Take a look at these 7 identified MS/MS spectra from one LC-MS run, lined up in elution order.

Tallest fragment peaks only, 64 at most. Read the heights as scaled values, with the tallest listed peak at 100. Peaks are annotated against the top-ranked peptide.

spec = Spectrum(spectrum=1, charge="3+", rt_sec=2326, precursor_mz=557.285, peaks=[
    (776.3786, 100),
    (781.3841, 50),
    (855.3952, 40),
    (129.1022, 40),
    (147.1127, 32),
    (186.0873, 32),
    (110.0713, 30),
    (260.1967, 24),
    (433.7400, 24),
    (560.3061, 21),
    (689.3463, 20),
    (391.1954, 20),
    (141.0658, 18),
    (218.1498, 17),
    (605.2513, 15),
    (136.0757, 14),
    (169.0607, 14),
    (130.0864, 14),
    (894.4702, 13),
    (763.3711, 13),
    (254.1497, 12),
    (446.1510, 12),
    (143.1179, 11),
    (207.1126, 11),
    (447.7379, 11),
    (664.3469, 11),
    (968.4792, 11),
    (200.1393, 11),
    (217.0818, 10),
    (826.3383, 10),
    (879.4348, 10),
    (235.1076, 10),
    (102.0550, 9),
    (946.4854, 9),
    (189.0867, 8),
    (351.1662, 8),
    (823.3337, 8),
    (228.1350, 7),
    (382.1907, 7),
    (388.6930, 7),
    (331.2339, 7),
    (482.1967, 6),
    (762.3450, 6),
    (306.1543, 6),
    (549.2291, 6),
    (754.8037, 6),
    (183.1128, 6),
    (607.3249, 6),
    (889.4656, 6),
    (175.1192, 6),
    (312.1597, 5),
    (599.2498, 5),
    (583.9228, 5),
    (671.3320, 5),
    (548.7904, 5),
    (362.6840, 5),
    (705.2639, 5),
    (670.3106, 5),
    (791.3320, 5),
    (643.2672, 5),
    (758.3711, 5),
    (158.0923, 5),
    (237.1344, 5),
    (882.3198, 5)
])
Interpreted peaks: 102.0550 -> immonium E; 110.0713 -> immonium H; 129.1022 -> y1-H2O; 130.0864 -> y1-NH3; 147.1127 -> y1; 189.0867 -> int SE-CO; 200.1393 -> y2-H2O; 217.0818 -> int SE; 218.1498 -> y2; 237.1344 -> int VH; 312.1597 -> b5++; 331.2339 -> y3; 362.6840 -> b6++; 382.1907 -> b7-H2O++; 388.6930 -> y7++; 391.1954 -> b7++; 446.1510 -> int SEND; 447.7379 -> b8++; 560.3061 -> y5; 670.3106 -> b12++; 671.3320 -> y6-H2O; 689.3463 -> y6; 758.3711 -> y7-H2O; 763.3711 -> b7-H2O; 776.3786 -> y7; 781.3841 -> b7; 889.4656 -> y8; 894.4702 -> b8; 946.4854 -> y9
Interpretation: KVHEETGISENDIAK (99%)
Mods: none; Matched intensity: 57%; Cleavages seen: 9 of 14

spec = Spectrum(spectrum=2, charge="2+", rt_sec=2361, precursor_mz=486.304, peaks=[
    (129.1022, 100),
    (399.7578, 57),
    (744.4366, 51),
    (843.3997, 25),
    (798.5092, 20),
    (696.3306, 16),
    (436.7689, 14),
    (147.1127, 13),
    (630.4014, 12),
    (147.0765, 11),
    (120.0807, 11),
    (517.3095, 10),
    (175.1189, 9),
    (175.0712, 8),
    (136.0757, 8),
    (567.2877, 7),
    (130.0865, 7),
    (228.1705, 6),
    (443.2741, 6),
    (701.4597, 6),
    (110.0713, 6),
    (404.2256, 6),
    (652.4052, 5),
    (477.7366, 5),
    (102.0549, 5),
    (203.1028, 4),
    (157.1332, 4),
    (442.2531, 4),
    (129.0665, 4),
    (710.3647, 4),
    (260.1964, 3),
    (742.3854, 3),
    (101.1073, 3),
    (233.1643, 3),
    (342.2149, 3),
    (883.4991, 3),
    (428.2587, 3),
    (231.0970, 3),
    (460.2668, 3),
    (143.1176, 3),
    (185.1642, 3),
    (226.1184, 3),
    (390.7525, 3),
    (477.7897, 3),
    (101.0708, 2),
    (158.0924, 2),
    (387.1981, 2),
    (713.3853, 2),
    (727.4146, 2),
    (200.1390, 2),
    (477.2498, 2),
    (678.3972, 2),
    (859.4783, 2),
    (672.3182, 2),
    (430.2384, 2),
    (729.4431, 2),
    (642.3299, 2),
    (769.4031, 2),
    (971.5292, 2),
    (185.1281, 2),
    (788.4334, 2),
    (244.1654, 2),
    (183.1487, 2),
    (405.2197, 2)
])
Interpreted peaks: 101.0708 -> immonium Q; 101.1073 -> immonium K; 158.0924 -> y1-NH3; 175.1189 -> y1; 228.1705 -> b2; 342.2149 -> b3; 387.1981 -> y3-NH3; 404.2256 -> y3; 428.2587 -> y7-NH3++; 436.7689 -> y7++; 477.7897 -> p-NH3++; 517.3095 -> y4; 652.4052 -> b6-NH3; 727.4146 -> y6-NH3; 744.4366 -> y6
Interpretation: VKNLLTQR (99%)
Mods: none; Matched intensity: 23%; Cleavages seen: 6 of 7

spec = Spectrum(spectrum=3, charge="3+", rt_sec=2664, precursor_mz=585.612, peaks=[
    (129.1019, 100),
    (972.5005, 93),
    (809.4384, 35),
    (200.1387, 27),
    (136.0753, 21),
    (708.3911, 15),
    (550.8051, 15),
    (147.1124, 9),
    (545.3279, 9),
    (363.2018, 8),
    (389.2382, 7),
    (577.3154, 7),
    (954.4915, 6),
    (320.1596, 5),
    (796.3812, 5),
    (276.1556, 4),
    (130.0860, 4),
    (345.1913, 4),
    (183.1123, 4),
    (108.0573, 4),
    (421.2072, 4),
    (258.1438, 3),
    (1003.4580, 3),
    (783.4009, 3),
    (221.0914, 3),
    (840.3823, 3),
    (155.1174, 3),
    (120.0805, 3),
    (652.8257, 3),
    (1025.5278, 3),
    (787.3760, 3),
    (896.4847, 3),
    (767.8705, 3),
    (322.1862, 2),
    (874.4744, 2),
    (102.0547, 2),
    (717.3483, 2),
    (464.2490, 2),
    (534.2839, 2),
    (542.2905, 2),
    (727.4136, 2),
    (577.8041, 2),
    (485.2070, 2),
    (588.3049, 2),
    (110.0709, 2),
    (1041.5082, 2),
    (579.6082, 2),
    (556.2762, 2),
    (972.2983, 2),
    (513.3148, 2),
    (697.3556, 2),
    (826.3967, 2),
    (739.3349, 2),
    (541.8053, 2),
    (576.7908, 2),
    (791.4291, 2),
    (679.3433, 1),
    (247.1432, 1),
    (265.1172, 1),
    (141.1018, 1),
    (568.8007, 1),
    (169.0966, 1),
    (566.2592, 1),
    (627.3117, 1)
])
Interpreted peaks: 102.0547 -> immonium E; 110.0709 -> immonium H; 120.0805 -> immonium F; 129.1019 -> y1-H2O; 130.0860 -> y1-NH3; 136.0753 -> immonium Y; 147.1124 -> y1; 221.0914 -> b2; 579.6082 -> p-H2O+++; 588.3049 -> y10++; 652.8257 -> y11++; 717.3483 -> y12++; 727.4136 -> y6; 767.8705 -> y13++; 787.3760 -> y14-H2O++; 796.3812 -> y14++; 874.4744 -> y7
Interpretation: YGTEEATEFSEKVHK (90%)
Mods: none; Matched intensity: 35%; Cleavages seen: 8 of 14
Probably mixed in: AKYTYGVLEK (2+, m/z 586.32): 200.1387 -> b2; 276.1556 -> y2; 363.2018 -> b3; 389.2382 -> y3; 464.2490 -> b4; 545.3279 -> y5; 627.3117 -> b5; 708.3911 -> y6; 783.4009 -> b7; 809.4384 -> y7; 896.4847 -> b8; 972.5005 -> y8; 1025.5278 -> b9

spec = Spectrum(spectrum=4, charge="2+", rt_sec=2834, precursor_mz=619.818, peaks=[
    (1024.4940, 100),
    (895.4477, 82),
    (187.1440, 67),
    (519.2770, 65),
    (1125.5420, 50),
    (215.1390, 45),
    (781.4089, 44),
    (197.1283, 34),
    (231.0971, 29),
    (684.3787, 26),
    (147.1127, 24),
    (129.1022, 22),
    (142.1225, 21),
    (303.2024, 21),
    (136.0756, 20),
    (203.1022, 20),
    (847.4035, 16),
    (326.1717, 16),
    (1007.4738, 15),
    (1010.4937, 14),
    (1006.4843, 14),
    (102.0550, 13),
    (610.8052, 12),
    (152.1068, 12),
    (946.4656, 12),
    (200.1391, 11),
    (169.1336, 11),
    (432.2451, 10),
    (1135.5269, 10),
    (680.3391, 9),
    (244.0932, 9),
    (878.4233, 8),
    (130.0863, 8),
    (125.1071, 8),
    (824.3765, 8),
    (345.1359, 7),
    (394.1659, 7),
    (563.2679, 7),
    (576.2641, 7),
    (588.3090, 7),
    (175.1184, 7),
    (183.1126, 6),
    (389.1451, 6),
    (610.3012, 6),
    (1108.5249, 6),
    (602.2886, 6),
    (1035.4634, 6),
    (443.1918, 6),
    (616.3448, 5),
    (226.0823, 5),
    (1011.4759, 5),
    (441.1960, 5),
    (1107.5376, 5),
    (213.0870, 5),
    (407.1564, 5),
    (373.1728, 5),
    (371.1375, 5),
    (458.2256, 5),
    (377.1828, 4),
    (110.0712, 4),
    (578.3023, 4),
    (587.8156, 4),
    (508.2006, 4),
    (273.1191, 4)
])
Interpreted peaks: 102.0550 -> immonium E; 129.1022 -> y1-H2O; 130.0863 -> y1-NH3; 136.0756 -> immonium Y; 147.1127 -> y1; 187.1440 -> a2; 197.1283 -> b2-H2O; 203.1022 -> int TE-CO; 213.0870 -> int TE-H2O; 215.1390 -> b2; 226.0823 -> int EN-H2O; 231.0971 -> int TE; 244.0932 -> int EN; 303.2024 -> y3; 326.1717 -> b3-H2O; 373.1728 -> int VSEG; 377.1828 -> int NYV; 389.1451 -> int ENY-H2O; 407.1564 -> int ENY; 432.2451 -> y4; 441.1960 -> b4-NH3; 458.2256 -> b4; 508.2006 -> int TENY; 519.2770 -> y5; 610.8052 -> p-H2O++; 781.4089 -> y7; 878.4233 -> y8-NH3; 895.4477 -> y8; 1006.4843 -> y9-H2O; 1007.4738 -> y9-NH3; 1024.4940 -> y9; 1107.5376 -> y10-H2O; 1108.5249 -> y10-NH3; 1125.5420 -> y10
Interpretation: LTENYVSEGVK (99%)
Mods: none; Matched intensity: 75%; Cleavages seen: 8 of 10; Source protein: DNA-directed RNA polymerase subunit beta (rpoB, A0A4Q5HJ40); Protein's organism: Bacteroides intestinalis

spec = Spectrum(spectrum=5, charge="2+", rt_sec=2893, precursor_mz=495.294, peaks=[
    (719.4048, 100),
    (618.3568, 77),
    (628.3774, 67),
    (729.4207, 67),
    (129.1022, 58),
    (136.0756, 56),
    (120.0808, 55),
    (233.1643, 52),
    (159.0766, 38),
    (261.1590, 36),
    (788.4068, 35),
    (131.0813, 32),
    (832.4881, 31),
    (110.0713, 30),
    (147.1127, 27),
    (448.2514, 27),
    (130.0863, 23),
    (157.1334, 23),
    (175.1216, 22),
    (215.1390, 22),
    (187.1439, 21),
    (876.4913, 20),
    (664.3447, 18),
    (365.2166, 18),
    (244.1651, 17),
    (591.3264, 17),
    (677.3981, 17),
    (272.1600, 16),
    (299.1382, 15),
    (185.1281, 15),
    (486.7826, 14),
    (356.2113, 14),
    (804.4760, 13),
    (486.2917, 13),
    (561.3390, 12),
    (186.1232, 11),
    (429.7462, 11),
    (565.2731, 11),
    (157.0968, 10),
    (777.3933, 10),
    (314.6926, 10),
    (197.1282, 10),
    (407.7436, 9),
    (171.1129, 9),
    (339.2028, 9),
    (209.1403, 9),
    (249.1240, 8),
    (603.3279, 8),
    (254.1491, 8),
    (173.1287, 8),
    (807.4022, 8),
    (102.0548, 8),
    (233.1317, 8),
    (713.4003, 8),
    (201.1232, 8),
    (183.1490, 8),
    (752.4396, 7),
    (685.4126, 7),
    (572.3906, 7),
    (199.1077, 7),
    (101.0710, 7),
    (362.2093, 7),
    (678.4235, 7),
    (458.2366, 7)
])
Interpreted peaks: 120.0808 -> immonium F; 129.1022 -> y1-H2O; 130.0863 -> y1-NH3; 147.1127 -> y1; 233.1643 -> a2; 261.1590 -> b2; 314.6926 -> y5++; 356.2113 -> y6-H2O++; 362.2093 -> b3; 365.2166 -> y6++; 429.7462 -> y7-H2O++; 486.2917 -> p-H2O++; 486.7826 -> p-NH3++; 628.3774 -> y5; 729.4207 -> y6; 876.4913 -> y7
Interpretation: LFTPDRLK (95%)
Mods: none; Matched intensity: 36%; Cleavages seen: 4 of 7

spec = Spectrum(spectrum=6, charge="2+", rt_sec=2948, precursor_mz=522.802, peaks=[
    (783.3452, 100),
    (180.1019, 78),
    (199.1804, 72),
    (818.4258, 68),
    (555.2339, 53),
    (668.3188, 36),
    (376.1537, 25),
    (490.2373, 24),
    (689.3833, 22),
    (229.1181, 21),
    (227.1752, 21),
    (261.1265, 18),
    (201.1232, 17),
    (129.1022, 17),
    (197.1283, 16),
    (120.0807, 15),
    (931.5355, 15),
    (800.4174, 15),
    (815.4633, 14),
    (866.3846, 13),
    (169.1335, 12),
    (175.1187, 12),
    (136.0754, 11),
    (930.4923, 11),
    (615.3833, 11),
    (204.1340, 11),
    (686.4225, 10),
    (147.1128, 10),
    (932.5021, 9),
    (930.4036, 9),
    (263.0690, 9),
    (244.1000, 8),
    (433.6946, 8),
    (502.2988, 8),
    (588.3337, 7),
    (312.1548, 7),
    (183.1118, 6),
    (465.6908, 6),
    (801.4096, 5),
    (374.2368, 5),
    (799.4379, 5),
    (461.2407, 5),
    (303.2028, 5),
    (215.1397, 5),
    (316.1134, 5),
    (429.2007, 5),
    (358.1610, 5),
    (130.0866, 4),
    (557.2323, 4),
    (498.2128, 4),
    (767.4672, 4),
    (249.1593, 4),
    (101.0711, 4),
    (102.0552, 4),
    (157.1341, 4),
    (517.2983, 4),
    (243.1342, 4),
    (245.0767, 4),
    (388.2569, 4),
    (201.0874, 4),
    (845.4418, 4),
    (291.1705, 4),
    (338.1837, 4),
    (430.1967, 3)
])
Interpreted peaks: 101.0711 -> immonium Q; 102.0552 -> immonium E; 129.1022 -> y1-H2O; 130.0866 -> y1-NH3; 147.1128 -> y1; 199.1804 -> a2; 227.1752 -> b2; 388.2569 -> y3; 430.1967 -> int TAEQ; 517.2983 -> y4; 588.3337 -> y5; 689.3833 -> y6; 800.4174 -> y7-H2O; 818.4258 -> y7
Interpretation: LIETAEQLK (99%)
Mods: none; Matched intensity: 27%; Cleavages seen: 6 of 8
Probably mixed in: LDEAIQAVGK (2+, m/z 522.29): 204.1340 -> y2; 229.1181 -> b2; 303.2028 -> y3; 358.1610 -> b3; 374.2368 -> y4; 429.2007 -> b4; 502.2988 -> y5; 615.3833 -> y6; 686.4225 -> y7; 815.4633 -> y8; 930.4923 -> y9

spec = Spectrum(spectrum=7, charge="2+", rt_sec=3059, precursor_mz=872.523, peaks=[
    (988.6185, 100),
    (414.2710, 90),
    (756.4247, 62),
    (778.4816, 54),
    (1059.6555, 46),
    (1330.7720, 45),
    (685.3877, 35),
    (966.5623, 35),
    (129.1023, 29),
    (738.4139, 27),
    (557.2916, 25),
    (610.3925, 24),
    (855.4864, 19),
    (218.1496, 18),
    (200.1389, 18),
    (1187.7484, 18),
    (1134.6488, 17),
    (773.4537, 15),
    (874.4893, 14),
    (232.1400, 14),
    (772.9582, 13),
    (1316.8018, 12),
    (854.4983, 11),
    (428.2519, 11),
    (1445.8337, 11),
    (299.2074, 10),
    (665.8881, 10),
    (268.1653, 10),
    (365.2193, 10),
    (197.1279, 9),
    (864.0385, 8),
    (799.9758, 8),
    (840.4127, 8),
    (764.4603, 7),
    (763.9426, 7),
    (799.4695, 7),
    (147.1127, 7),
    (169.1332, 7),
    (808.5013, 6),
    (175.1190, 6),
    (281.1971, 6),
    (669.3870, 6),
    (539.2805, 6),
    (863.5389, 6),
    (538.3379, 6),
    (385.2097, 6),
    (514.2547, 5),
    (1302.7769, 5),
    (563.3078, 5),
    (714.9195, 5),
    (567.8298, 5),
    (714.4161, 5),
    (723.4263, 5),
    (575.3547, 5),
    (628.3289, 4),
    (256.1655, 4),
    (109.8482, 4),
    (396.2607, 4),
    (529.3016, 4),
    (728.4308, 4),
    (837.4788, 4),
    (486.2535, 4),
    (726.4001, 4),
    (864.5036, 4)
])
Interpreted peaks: 129.1023 -> y1-H2O; 147.1127 -> y1; 169.1332 -> int PV-CO; 197.1279 -> int PV; 200.1389 -> b2; 218.1496 -> y2; 268.1653 -> int APV; 281.1971 -> b3-H2O; 299.2074 -> b3; 365.2193 -> int PAPV; 396.2607 -> y4-H2O; 414.2710 -> y4; 428.2519 -> b4; 486.2535 -> int KVEE; 529.3016 -> a5; 539.2805 -> b5-H2O; 557.2916 -> b5; 567.8298 -> b11++; 575.3547 -> int PIPAPV; 610.3925 -> y6; 665.8881 -> b13++; 685.3877 -> b6; 714.4161 -> b14++; 714.9195 -> b14++ M+1; 723.4263 -> y14++; 728.4308 -> a7; 738.4139 -> b7-H2O; 756.4247 -> b7; 772.9582 -> y15++; 773.4537 -> y15++ M+1; 778.4816 -> y8; 799.4695 -> b16++; 799.9758 -> b16++ M+1; 966.5623 -> b9; 988.6185 -> y10; 1059.6555 -> y11; 1134.6488 -> b11; 1187.7484 -> y12; 1302.7769 -> a13; 1316.8018 -> y13; 1330.7720 -> b13; 1445.8337 -> y14
Interpretation: AKVEEKAPIPAPVPVAK (99%)
Mods: none; Matched intensity: 84%; Cleavages seen: 12 of 16; Source protein: Transcription termination factor Rho (rho, A0A412YG08); Protein's organism: Bacteroides intestinalis

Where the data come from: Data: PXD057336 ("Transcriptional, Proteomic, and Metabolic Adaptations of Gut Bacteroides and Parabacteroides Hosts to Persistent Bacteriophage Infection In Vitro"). The study asks how gut Bacteroides and Parabacteroides hosts adapt to persistent phage infection (crAss-like and other phages), allowing phage and host to coexist. Four phage-host pairs were serially co-cultured with phage, or without phage as controls, for 5 days in FAB medium, with 4 biological replicates each. Cell pellets and culture supernatants were collected at mid-log phase on day 5 for proteomics. Enzyme used for proteolysis: trypsin. MS instrument: Orbitrap Exploris 480 | fragmentation: HCD.